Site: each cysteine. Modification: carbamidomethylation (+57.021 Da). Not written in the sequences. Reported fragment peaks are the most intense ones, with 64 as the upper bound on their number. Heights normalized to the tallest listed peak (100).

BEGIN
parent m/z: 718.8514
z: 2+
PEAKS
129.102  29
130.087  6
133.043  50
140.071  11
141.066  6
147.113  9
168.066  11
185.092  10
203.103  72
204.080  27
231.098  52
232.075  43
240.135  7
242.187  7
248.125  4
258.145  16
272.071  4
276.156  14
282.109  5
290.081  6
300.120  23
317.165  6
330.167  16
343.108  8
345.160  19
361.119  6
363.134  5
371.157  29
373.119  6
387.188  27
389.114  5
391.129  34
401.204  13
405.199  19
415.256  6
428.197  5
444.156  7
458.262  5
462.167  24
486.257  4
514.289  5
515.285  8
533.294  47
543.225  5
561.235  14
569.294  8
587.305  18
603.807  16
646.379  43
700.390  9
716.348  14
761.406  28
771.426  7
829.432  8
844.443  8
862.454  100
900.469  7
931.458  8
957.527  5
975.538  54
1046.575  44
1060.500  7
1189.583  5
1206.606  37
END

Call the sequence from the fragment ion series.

Charge 2+ and m/z 718.8514 put the neutral mass of the precursor at 1435.688 Da.

y fragments, read from the C-terminus, starting with one water and one proton (19.018):
y1 147.113: +128.095 = K
y2 276.156: +129.043 = E
y3 405.199: +129.043 = E
y4 533.294: +128.095 = K
y5 646.379: +113.085 = L/I
y6 761.406: +115.027 = D
y7 862.454: +101.048 = T
y8 975.538: +113.084 = L/I
y9 1046.575: +71.037 = A
y10 1206.606: +160.031 = C(+57.02)
The last y ion falls 230.09 short of MH+, which corresponds to maybe E + T, or M + V; order not shown

From a start of one proton (1.007), the b ions read from the N-terminal end:
b2 231.098: +230.091 = maybe E + T, or M + V; order not shown
b3 391.129: +160.031 = C(+57.02)
b4 462.167: +71.038 = A

Sequence with mass gaps: <230.091>CALTDLKEEK. I and L are not distinguished.

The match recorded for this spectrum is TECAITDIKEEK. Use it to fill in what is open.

230.091 Da is TE, whose residues add up to 230.090.
Whole peptide: calculated 1435.686 Da, measured 1435.688.

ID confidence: secure, 99%
Fragment ions: y(1)-H2O (129.102); y(1)-NH3 (130.087); C(cam) immonium (133.043); y(1) (147.113); a(2) (203.103); internal CA-CO (204.080); b(2) (231.098); internal CA (232.075); internal IK (242.187); y(2)-H2O (258.145); internal EC-H2O (272.071); y(2) (276.156); internal EC (290.081); internal ITD (330.167); internal ECA-H2O (343.108); internal CAI (345.160); internal ECA (361.119); a(3) (363.134); b(3)-H2O (373.119); y(3)-H2O (387.188); b(3) (391.129); internal AITD (401.204); y(3) (405.199); b(4)-H2O (444.156); internal TDIK (458.262); b(4) (462.167); internal DIKE (486.257); y(4)-H2O (515.285); y(4) (533.294); y(10)++ (603.807); y(5) (646.379); y(6) (761.406); y(7)-H2O (844.443); y(7) (862.454); y(8)-H2O (957.527); y(8) (975.538); y(9) (1046.575); y(10)-NH3 (1189.583); y(10) (1206.606)